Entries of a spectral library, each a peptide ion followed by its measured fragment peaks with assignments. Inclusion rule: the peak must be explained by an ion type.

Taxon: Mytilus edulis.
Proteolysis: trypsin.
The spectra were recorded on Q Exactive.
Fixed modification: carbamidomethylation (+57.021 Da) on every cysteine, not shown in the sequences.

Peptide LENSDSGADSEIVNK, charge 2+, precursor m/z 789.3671
moz = 215.138, intensity = 100, id = a2;
moz = 1019.500, intensity = 95, id = y10;
moz = 932.465, intensity = 84, id = y9;
moz = 261.155, intensity = 83, id = y2;
moz = 243.133, intensity = 83, id = b2;
moz = 1134.519, intensity = 56, id = y11;
moz = 689.380, intensity = 54, id = y6;
moz = 129.102, intensity = 54, id = y1-18;
moz = 1335.593, intensity = 51, id = y13;
moz = 360.224, intensity = 48, id = y3;
moz = 1221.555, intensity = 38, id = y12;
moz = 473.308, intensity = 32, id = y4;
moz = 804.404, intensity = 32, id = y7;
moz = 202.081, intensity = 27, id = NS internal;
moz = 147.112, intensity = 27, id = y1;
moz = 875.451, intensity = 21, id = y8;
moz = 357.176, intensity = 12, id = b3;
moz = 331.124, intensity = 12, id = ENS internal;
moz = 174.087, intensity = 11, id = NS-28 internal;
moz = 317.109, intensity = 11, id = NSD internal;
moz = 1318.571, intensity = 11, id = y13-17;
moz = 244.128, intensity = 10, id = y2-17
Estimated confidence: almost certain

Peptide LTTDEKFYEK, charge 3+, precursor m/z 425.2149
moz = 129.102, intensity = 100, id = y1-18;
moz = 130.086, intensity = 81, id = y1-17;
moz = 147.112, intensity = 59, id = y1;
moz = 136.075, intensity = 46, id = imm(Y);
moz = 586.285, intensity = 42, id = y4;
moz = 958.447, intensity = 35, id = y7;
moz = 187.143, intensity = 34, id = a2;
moz = 439.217, intensity = 31, id = y3;
moz = 258.143, intensity = 26, id = y2-18;
moz = 276.154, intensity = 20, id = y2;
moz = 843.420, intensity = 18, id = y6;
moz = 714.384, intensity = 17, id = y5;
moz = 530.251, intensity = 15, id = y8^2;
moz = 120.080, intensity = 14, id = imm(F);
moz = 215.139, intensity = 13, id = b2;
moz = 102.055, intensity = 12, id = imm(E);
moz = 479.727, intensity = 12, id = y7^2
Estimated confidence: almost certain

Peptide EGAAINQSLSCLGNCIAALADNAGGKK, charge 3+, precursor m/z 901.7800
moz = 1015.562, intensity = 100, id = y11;
moz = 944.518, intensity = 75, id = y10;
moz = 760.397, intensity = 71, id = y8;
moz = 873.476, intensity = 67, id = y9;
moz = 689.357, intensity = 43, id = y7;
moz = 258.107, intensity = 38, id = b3;
moz = 311.135, intensity = 37, id = b4-18;
moz = 1460.724, intensity = 21, id = y15 M+1;
moz = 329.146, intensity = 19, id = b4;
moz = 216.097, intensity = 18, id = QS internal;
moz = 389.250, intensity = 18, id = y4;
moz = 243.108, intensity = 17, id = NQ internal;
moz = 1128.624, intensity = 17, id = y12;
moz = 574.329, intensity = 16, id = y6;
moz = 331.142, intensity = 16, id = CLG internal;
moz = 1288.687, intensity = 15, id = y13;
moz = 1459.729, intensity = 14, id = y15;
moz = 240.096, intensity = 12, id = b3-18;
moz = 910.447, intensity = 12, id = y18^2
Estimated confidence: almost certain

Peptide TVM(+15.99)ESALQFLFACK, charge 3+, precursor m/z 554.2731
moz = 120.081, intensity = 100, id = imm(F);
moz = 525.249, intensity = 34, id = y4;
moz = 307.142, intensity = 20, id = y2;
moz = 147.112, intensity = 18, id = y1;
moz = 638.331, intensity = 16, id = y5;
moz = 785.392, intensity = 15, id = y6;
moz = 129.102, intensity = 15, id = y1-18;
moz = 173.128, intensity = 13, id = a2;
moz = 635.270, intensity = 12, id = b6;
moz = 378.178, intensity = 12, id = y3;
moz = 201.122, intensity = 11, id = b2;
moz = 277.083, intensity = 10, id = M(+15.99)E internal;
moz = 130.086, intensity = 7, id = y1-17
Estimated confidence: almost certain